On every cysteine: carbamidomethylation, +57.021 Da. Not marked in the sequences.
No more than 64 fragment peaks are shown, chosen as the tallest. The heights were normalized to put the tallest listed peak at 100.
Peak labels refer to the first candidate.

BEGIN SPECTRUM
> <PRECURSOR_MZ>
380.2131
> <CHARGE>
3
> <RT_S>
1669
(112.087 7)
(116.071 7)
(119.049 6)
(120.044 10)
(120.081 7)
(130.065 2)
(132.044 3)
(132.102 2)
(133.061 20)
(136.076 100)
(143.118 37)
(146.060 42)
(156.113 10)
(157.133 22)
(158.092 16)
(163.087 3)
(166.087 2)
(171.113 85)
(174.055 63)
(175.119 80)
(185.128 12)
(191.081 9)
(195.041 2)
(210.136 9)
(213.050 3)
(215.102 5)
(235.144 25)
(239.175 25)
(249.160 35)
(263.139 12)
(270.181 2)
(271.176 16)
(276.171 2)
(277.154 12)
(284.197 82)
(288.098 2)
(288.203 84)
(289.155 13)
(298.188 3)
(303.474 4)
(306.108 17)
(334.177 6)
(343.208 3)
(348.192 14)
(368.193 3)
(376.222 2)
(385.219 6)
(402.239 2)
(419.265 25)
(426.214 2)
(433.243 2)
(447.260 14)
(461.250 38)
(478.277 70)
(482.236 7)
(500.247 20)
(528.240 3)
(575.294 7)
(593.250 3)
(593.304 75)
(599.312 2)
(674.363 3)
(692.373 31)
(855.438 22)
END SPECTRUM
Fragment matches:
| m/z | ion |
|---|---|
| 175.119 | y1 +R |
| 288.203 | y2 +I |
| 478.277 | y3 +W[+3.9949] |
| 593.304 | y4 +D |
| 692.373 | y5 +V |
| 855.438 | y6 +Y |
| 171.113 | b2 +VA |
| 284.197 | b3 +L |
| 447.260 | b4 +Y |
| 158.092 | y1-NH3 |
| 271.176 | y2-NH3 |
| 461.250 | y3-NH3 |
| 575.294 | y4-H2O |
| 674.363 | y5-H2O |
| 143.118 | a2 |
| 419.265 | a4 |
| 157.133 | int(AL-CO) |
| 185.128 | int(AL) |
| 215.102 | int(VD) |
| 235.144 | int(YV-CO) |
| 249.160 | int(LY-CO) |
| 263.139 | int(YV) |
| 277.154 | int(LY) |
| 306.108 | int(DW[+3.9949]) |
| 348.192 | int(ALY) |
| 376.222 | int(LYV) |
| 112.087 | imm(R-NH3) |
| 136.076 | imm(Y) |
Putative peptide: VALYVDW[+3.9949]IR
Confidence in the match: fairly high
Mods: oxidation to kynurenine on W7 | Precursor mass error: -0.7 ppm | Bond coverage: 7 of 8 | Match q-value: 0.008 | Protein: Myeloblastin (PRTN3, P24158) | Protein positions: 236-244 | Taxon: Homo sapiens | Measured neutral mass: 1137.617 Da

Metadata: The material is from Homo sapiens. Sample details: material: sputum. The proteins were cleaved with trypsin. The mass spectrometer was Q Exactive HF.